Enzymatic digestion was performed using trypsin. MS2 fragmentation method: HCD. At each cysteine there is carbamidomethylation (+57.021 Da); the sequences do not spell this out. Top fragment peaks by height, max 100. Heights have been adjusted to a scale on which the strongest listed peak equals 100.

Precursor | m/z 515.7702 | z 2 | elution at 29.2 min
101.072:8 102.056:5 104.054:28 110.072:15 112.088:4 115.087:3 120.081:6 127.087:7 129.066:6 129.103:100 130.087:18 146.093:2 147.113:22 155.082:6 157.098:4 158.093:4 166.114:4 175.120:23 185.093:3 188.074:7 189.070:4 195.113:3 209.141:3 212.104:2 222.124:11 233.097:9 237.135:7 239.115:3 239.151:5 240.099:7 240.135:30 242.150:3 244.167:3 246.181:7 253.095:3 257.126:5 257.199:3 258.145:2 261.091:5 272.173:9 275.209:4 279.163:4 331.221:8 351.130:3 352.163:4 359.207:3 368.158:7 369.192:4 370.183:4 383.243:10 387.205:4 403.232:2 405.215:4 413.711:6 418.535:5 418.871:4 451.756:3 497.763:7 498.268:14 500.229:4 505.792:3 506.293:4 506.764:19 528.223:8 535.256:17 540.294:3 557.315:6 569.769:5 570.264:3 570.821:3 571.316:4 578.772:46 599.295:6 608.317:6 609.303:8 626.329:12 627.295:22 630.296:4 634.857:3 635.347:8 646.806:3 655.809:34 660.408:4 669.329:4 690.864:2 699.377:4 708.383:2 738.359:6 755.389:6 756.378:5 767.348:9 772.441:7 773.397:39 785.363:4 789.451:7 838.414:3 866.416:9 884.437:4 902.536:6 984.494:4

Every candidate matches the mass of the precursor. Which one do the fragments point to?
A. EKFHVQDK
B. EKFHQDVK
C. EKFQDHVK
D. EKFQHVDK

C, which is EKFQDHVK.

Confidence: 99%
Peak identities:
101.072 imm Q
102.056 a(1)
110.072 imm H
120.081 imm F
129.103 y(1)-H2O
130.087 y(1)-NH3
147.113 y(1)
240.135 b(2)-H2O
246.181 y(2)
258.145 b(2)
352.163 internal DHV
383.243 y(3)
387.205 y(6)^2
405.215 b(3)
498.268 y(4)
506.764 precursor-H2O^2
528.223 internal FQDH
608.317 y(5)-H2O
609.303 y(5)-NH3
626.329 y(5)
630.296 b(5)-H2O
755.389 y(6)-H2O
756.378 y(6)-NH3
767.348 b(6)-H2O
773.397 y(6)
785.363 b(6)
866.416 b(7)-H2O
884.437 b(7)